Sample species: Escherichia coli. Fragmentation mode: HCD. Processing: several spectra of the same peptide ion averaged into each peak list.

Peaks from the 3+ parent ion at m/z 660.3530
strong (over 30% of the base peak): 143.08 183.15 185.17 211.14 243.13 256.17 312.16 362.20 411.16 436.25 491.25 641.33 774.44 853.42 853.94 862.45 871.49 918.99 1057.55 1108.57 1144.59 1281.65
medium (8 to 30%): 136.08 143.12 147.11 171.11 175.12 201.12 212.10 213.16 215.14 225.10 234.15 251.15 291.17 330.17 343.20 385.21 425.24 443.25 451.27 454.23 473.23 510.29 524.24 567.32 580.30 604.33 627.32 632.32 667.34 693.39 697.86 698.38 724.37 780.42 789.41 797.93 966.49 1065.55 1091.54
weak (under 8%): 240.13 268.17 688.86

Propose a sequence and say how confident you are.
[Carbamyl]-VIESLIHSGEPLGLEAGSK
Match probability: 0.99

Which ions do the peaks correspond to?
b1 at 143.08, y9 at 871.49, y12 at 1144.59, y9 2+ at 436.25, y13 2+ at 641.33, internal PL-CO at 183.15, b2 at 256.17, y17 2+ at 862.45, y4 at 362.20, y13 at 1281.65, y18 2+ at 918.99, internal IE at 243.13, internal HSGE at 411.16, y8 at 774.44, y5 at 491.25, internal PL at 211.14, b10 at 1108.57, y11 at 1057.55, internal IES-H2O at 312.16, y17-NH3 2+ at 853.94, y3 at 291.17, y16 2+ at 797.93, y13-H2O 2+ at 632.32, internal IES at 330.17, b4-H2O at 454.23, y6 at 604.33, internal IH at 251.15, internal IE-CO at 215.14, y1 at 147.11, internal HS at 225.10, y5-H2O at 473.23, b5-H2O at 567.32, internal IESL at 443.25, y14 2+ at 697.86, b3 at 385.21, y2 at 234.15, internal SL at 201.12, internal LG-CO at 143.12, internal SLIH at 451.27, internal PLGLE at 510.29, internal LG at 171.11, y16-NH3 2+ at 789.41, y14-H2O 2+ at 688.86, internal PLG at 268.17

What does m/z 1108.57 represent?
m/z 1108.57 represents b10, namely the first 10 residues (VIESLIHSGE), charge 1+.